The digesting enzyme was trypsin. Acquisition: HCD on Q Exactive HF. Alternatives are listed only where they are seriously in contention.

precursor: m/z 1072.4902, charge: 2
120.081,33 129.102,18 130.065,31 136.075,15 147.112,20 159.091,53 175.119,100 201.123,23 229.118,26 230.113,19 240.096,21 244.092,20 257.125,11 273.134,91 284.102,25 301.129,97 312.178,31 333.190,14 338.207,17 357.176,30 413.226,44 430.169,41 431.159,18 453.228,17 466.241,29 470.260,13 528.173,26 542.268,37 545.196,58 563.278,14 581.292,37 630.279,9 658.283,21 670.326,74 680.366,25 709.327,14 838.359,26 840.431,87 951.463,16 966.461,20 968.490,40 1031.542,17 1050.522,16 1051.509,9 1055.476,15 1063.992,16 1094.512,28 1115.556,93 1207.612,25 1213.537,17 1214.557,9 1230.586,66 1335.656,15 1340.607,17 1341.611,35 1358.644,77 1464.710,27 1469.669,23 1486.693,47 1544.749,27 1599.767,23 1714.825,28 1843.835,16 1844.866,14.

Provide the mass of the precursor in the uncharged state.
It comes to 2142.966 Da, via (m/z − 1.00728) × 2.

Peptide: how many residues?
Residues: 17.

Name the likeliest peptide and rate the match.
NWEDLQQDFQGIQETHR
Probability correct: 0.99

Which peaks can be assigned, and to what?
175.119 -> y1 | 312.178 -> y2 | 413.226 -> y3 | 542.268 -> y4 | 670.326 -> y5 | 840.431 -> y7 | 968.490 -> y8 | 1115.556 -> y9 | 1230.586 -> y10 | 1358.644 -> y11 | 1486.693 -> y12 | 1714.825 -> y14 | 301.129 -> b2 | 430.169 -> b3 | 545.196 -> b4 | 658.283 -> b5 | 951.463 -> y8-NH3 | 1341.611 -> y11-NH3 | 1469.669 -> y12-NH3 | 284.102 -> b2-NH3 | 528.173 -> b4-NH3 | 273.134 -> a2 | 201.123 -> int. DL-CO | 229.118 -> int. DL | 244.092 -> int. QD | 257.125 -> int. QQ | 357.176 -> int. DLQ | 431.159 -> int. WED | 120.081 -> imm F | 159.091 -> imm W

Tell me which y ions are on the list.
y1, y2, y3, y4, y5, y7, y8, y9, y10, y11, y12 and y14.

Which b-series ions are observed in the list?
b2, b3, b4 and b5.

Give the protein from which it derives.
Transmembrane protein 120A (Tmem120a, Q8C1E7), residues 15 to 31.